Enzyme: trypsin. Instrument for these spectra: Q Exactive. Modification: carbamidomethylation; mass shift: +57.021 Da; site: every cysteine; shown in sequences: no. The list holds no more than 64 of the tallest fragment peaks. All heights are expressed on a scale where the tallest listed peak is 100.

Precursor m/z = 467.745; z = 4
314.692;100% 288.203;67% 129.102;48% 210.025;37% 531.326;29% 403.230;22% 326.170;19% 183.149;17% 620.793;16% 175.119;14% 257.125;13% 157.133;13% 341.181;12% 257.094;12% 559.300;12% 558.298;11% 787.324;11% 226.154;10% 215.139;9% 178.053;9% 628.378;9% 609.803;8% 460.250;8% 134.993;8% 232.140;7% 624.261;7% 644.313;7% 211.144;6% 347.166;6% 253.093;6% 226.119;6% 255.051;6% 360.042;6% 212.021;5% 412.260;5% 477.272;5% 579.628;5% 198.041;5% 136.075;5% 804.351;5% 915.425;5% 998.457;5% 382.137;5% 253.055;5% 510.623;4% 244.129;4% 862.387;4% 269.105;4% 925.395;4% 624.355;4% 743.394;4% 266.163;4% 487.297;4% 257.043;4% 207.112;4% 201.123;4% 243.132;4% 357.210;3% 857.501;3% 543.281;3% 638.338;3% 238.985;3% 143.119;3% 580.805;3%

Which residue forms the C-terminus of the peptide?
R, arginine.

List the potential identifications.
LEDHEYKPLDPKDIR, high

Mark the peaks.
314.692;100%[y5^2] 288.203;67%[y2] 129.102;48%[?] 210.025;37%[?] 531.326;29%[y4] 403.230;22%[y3] 326.170;19%[int PLD] 183.149;17%[int PL-28] 620.793;16%[b10^2] 175.119;14%[y1] 257.125;13%[?] 157.133;13%[?] 341.181;12%[int DPK] 257.094;12%[?] 559.300;12%[?] 558.298;11%[?] 787.324;11%[b6] 226.154;10%[int KP] 215.139;9%[a2] 178.053;9%[?] 628.378;9%[y5] 609.803;8%[?] 460.250;8%[?] 134.993;8%[?] 232.140;7%[?] 624.261;7%[b5] 644.313;7%[?] 211.144;6%[int PL] 347.166;6%[?] 253.093;6%[int DH] 226.119;6%[?] 255.051;6%[?] 360.042;6%[?] 212.021;5%[?] 412.260;5%[?] 477.272;5%[y8^2] 579.628;5%[?] 198.041;5%[?] 136.075;5%[immonium Y] 804.351;5%[?] 915.425;5%[b7] 998.457;5%[?] 382.137;5%[int EDH] 253.055;5%[?] 510.623;4%[?] 244.129;4%[int KD] 862.387;4%[?] 269.105;4%[?] 925.395;4%[?] 624.355;4%[?] 743.394;4%[y6] 266.163;4%[y4^2] 487.297;4%[?] 257.043;4%[?] 207.112;4%[?] 201.123;4%[?] 243.132;4%[b2] 357.210;3%[int KDI] 857.501;3%[?] 543.281;3%[?] 638.338;3%[?] 238.985;3%[?] 143.119;3%[?] 580.805;3%[?]